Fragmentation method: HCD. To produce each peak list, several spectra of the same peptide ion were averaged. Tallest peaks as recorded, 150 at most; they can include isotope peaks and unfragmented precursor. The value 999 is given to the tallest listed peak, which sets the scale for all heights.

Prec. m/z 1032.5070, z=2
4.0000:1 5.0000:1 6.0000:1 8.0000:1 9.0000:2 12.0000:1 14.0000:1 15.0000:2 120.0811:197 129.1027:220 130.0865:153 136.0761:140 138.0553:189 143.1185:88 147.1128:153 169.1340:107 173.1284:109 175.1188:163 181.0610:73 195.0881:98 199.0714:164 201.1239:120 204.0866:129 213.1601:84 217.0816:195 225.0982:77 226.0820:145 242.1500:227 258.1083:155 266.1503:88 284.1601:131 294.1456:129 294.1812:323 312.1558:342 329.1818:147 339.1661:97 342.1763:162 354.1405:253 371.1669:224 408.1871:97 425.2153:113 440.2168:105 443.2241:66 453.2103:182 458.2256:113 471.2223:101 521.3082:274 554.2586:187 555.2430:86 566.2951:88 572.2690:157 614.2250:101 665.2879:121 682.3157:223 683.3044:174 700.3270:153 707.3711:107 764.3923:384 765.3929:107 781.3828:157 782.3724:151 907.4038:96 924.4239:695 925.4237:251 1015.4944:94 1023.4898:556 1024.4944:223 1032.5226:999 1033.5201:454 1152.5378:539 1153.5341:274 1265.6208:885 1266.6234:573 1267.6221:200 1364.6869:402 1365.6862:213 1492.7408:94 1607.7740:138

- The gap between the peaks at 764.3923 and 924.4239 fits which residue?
  Observed 160.0316, residue mass 160.0306, matched to cysteine (C) with carbamidomethylation.

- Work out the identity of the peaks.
  120.08 (Imm-F) | 129.10 (y1-H2O) | 130.09 (y1-NH3) | 147.11 (y1) | 173.13 (internal SI-CO) | 199.07 (b2-H2O) | 201.12 (internal SI) | 213.16 (internal VL) | 217.08 (b2) | 242.15 (internal IQ) | 294.18 (y2) | 312.16 (b3-H2O) | 329.18 (internal SIQ) | 342.18 (internal NQV) | 371.17 (internal QNQ) | 440.22 (b4-H2O) | 443.22 (internal SIQN) | 458.23 (b4) | 521.31 (y4) | 554.26 (b5-H2O) | 555.24 (b5-NH3) | 572.27 (b5) | 682.32 (b6-H2O) | 683.30 (b6-NH3) | 700.33 (b6) | 707.37 (y6) | 764.39 (y7) | 765.39 (y7 isotope) | 781.38 (b7-H2O) | 782.37 (b7-NH3) | 907.40 (y8-NH3) | 924.42 (y8) | 925.42 (y8 isotope) | 1023.49 (y9) | 1024.49 (y9 isotope) | 1152.54 (y10) | 1153.53 (y10 isotope) | 1265.62 (y11) | 1266.62 (y11 isotope) | 1267.62 (y11 2nd isotope) | 1364.69 (y12) | 1365.69 (y12 isotope) | 1492.74 (y13)

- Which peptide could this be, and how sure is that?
  ESIQNQVLEVC(+57.02)GGENIFK
How sure: 99%

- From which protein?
  Vitamin B12-binding protein (btuF, P37028), residues 173 to 190.